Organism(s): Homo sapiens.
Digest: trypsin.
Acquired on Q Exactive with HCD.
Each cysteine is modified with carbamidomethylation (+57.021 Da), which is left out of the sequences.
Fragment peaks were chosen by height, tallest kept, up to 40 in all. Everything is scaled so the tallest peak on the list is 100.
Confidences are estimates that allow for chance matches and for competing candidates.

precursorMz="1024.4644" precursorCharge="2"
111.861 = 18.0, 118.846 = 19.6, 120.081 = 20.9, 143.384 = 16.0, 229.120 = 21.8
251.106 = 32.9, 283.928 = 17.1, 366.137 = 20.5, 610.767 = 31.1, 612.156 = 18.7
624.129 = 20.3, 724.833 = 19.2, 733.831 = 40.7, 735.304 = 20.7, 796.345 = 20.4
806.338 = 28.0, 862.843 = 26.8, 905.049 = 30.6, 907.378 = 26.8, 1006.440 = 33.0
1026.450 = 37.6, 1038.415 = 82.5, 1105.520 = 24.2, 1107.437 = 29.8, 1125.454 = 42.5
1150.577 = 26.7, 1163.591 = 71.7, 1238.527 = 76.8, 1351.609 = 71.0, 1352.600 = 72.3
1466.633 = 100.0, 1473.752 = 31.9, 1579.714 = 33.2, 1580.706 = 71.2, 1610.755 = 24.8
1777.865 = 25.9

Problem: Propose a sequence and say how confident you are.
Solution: YRGDQDATMSILDISMMT
Conf.: high

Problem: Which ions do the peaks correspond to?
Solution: y2 (251.11), b11-H2O++ (610.77), b13-H2O++ (724.83), b13++ (733.83), b6 (735.30), b7 (806.34), b8 (907.38), b9 (1038.42), b10-H2O (1107.44), b10 (1125.45), b11 (1238.53), b12 (1351.61), b13 (1466.63), b14 (1579.71)